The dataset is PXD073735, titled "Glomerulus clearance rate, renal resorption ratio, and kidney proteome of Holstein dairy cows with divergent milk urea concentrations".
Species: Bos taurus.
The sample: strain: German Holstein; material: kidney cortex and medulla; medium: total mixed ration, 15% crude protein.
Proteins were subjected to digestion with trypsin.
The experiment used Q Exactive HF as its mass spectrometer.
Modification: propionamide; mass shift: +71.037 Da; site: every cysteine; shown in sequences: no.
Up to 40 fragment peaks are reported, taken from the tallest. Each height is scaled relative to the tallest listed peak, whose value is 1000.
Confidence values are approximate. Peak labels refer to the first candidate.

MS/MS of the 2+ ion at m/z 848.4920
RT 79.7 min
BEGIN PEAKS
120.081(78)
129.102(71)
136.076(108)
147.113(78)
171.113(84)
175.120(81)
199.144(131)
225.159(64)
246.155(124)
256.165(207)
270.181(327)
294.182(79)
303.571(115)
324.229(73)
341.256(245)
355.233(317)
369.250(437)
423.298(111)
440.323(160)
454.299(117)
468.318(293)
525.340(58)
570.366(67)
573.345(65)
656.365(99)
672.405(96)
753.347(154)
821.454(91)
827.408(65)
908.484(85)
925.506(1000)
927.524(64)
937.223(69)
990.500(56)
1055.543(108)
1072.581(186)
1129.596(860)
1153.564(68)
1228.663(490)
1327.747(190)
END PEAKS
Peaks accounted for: 175.120 is y1 | 246.155 is y2 | 656.365 is y6 | 925.506 is y9 | 1072.581 is y10 | 1129.596 is y11 | 1228.663 is y12 | 1327.747 is y13 | 171.113 is b2 | 270.181 is b3 | 369.250 is b4 | 468.318 is b5 | 908.484 is y9-NH3 | 1055.543 is y10-NH3 | 341.256 is a4 | 440.323 is a5 | 199.144 is int. VV | 256.165 is int. GVV | 355.233 is int. GVVV | 120.081 is immonium F
Likeliest peptide: IGVVVVGFPATPLAEAR (99%)
Modifications: none
Molecular formula: C79H130N20O21
Theoretical neutral mass: 1694.9719 Da
Explained intensity: 77%
Bonds covered: 10 of 16
Protein match: Serine palmitoyltransferase long chain base subunit 3 (SPTLC3, A0ABI0NZP2)
Position in protein: 480-496